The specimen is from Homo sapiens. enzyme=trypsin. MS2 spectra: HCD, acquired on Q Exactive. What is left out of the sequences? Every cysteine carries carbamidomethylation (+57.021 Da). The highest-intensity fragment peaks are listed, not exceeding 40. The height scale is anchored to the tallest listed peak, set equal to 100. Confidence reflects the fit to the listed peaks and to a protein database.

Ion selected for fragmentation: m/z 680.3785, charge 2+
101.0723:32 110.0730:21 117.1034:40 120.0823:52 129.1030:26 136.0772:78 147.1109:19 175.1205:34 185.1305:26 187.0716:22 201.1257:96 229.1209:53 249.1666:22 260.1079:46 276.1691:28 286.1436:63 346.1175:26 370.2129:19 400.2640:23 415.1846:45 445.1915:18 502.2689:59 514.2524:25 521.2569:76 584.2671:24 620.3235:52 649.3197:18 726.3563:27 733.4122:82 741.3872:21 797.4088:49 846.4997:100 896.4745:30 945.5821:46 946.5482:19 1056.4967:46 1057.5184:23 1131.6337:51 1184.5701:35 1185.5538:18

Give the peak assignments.
175.1205 y1 | 187.0716 internal-GE | 201.1257 a2 | 229.1209 b2 | 276.1691 y2 | 286.1436 b3 | 415.1846 b4 | 514.2524 b5 | 521.2569 y5 | 620.3235 y6 | 733.4122 y7 | 846.4997 y8 | 1131.6337 y11

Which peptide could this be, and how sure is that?
DIGEVILVGGMTR
Certainty: almost certain, 99%

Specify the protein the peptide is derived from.
Stress-70 protein, mitochondrial (HSPA9, P38646), residues 379 to 391.

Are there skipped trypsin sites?
It has none.

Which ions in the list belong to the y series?
y1, y2, y5, y6, y7, y8 and y11.

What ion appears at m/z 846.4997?
That's y8 at m/z 846.4997, in other words the last 8 residues (ILVGGMTR), charge 1+.